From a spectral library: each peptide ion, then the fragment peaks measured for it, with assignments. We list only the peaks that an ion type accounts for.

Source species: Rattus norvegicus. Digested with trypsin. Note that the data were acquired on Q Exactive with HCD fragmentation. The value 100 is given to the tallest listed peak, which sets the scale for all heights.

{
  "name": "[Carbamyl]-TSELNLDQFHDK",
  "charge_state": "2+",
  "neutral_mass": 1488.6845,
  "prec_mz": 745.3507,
  "mz_array": [1345.627, 1129.569, 1016.479, 999.461, 902.435, 789.353, 674.328, 657.298, 546.269, 528.224, 474.220, 399.198, 361.134, 343.125, 262.139, 253.094, 228.134, 217.082, 214.082, 199.072, 189.087, 145.061],
  "intensity_array": [14.6, 48.6, 100.0, 32.7, 64.7, 87.0, 32.0, 32.0, 32.0, 14.8, 19.6, 63.2, 57.9, 63.9, 23.1, 20.3, 17.7, 35.2, 49.7, 19.3, 25.9, 19.9],
  "annotation": ["y11", "y9", "y8", "y8-NH3", "y7", "y6", "y5", "y5-NH3", "y4", "int(DQFH)", "b4", "y3", "b3", "b3-H2O", "y2", "int(HD)", "int(LN)", "int(SE)", "b2-H2O", "int(SE-H2O)", "int(SE-CO)", "b1"]
}
ID confidence: 90%

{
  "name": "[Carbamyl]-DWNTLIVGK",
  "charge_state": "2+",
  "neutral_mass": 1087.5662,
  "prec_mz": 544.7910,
  "mz_array": [930.532, 744.459, 727.436, 726.449, 655.281, 630.417, 560.208, 542.199, 529.369, 457.260, 442.266, 416.286, 402.178, 384.167, 345.119, 329.181, 328.223, 327.108, 311.171, 303.202, 301.129, 216.097, 215.138, 204.134, 186.123, 159.091, 159.040, 147.112],
  "intensity_array": [7.1, 42.2, 23.3, 15.0, 9.3, 29.4, 10.1, 21.9, 19.9, 7.6, 15.1, 27.7, 6.6, 5.9, 5.1, 19.6, 12.0, 5.3, 9.5, 67.9, 11.1, 11.4, 9.7, 71.8, 11.1, 100.0, 8.8, 16.2],
  "annotation": ["y8", "y7", "y7-NH3", "y7-H2O", "b5-H2O", "y6", "b4", "b4-H2O", "y5", "y8-NH3 2+", "int(NTLI)", "y4", "int(WNT)", "int(WNT-H2O)", "b2", "int(NTL)", "int(TLI)", "b2-H2O", "int(NTL-H2O)", "y3", "int(WN)", "int(NT)", "int(TL)", "y2", "y2-H2O", "immonium W", "b1", "y1"]
}
ID confidence: 85%

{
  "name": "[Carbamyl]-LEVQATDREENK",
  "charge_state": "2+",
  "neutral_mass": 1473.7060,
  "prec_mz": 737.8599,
  "mz_array": [1318.621, 1214.567, 1189.579, 1172.559, 1090.513, 1073.493, 1072.488, 962.449, 945.424, 944.439, 891.415, 874.386, 790.366, 773.331, 729.348, 675.342, 659.807, 595.293, 545.752, 537.248, 385.207, 286.139, 261.155, 228.134, 157.097, 147.112],
  "intensity_array": [6.8, 16.2, 32.4, 12.8, 57.6, 37.9, 6.6, 79.0, 23.7, 14.6, 36.6, 7.2, 12.1, 5.5, 29.3, 22.4, 14.5, 28.0, 6.0, 16.4, 26.5, 100.0, 22.1, 13.2, 61.2, 16.3],
  "annotation": ["y11", "b10", "y10", "y10-NH3", "y9", "y9-NH3", "y9-H2O", "y8", "y8-NH3", "y8-H2O", "y7", "y7-NH3", "y6", "y6-NH3", "precursor-NH3 2+", "y5", "y11 2+", "y10 2+", "y9 2+", "y9-NH3 2+", "b3", "b2", "y2", "int(VQ)", "b1", "y1"]
}
ID confidence: 85%